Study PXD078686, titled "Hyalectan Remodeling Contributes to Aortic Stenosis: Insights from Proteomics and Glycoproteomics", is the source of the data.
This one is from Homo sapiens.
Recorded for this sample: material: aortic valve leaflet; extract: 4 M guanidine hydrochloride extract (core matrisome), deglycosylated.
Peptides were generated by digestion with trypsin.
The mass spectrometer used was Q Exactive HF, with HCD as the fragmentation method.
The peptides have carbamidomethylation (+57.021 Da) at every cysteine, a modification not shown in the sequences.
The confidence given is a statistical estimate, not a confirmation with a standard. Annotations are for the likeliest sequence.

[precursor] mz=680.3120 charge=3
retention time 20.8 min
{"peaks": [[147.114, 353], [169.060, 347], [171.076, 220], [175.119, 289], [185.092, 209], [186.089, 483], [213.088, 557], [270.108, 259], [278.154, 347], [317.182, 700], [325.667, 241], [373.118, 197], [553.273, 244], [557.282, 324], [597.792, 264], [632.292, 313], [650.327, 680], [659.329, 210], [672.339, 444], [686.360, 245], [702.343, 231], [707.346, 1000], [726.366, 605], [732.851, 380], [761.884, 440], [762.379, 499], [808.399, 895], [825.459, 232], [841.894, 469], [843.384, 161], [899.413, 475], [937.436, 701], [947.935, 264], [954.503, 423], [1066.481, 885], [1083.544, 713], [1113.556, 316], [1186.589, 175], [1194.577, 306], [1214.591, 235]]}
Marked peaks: 175.119 (y1 +R), 553.273 (y4 +SYQ), 650.327 (y5 +P), 325.667 (y5^2), 707.346 (y6 +G), 808.399 (y7 +T), 937.436 (y8 +E), 1066.481 (y9 +E), 1194.577 (y10 +K), 597.792 (y10^2), 726.366 (y13^2 +GSL), 761.884 (y14^2 +A), 841.894 (y15^2 +C), 899.413 (y16^2 +D), 947.935 (y17^2 +P), 632.292 (y17^3), 185.092 (int(PS)), 213.088 (int(PD)), 270.108 (int(GPD)), 373.118 (int(PDC)), 762.379 (y14^2 iso1)
Rank 1: SGPDCAGSLKEETGPSYQR
Reliability: very strong
Could also be: -
PTMs: only the fixed ones; Formula: C83H131N25O33S; Mass error: +3.9 ppm; Matched intensity: 60%; Bonds covered: 13 of 18; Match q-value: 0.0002; Precursor neutral mass: 2037.914 Da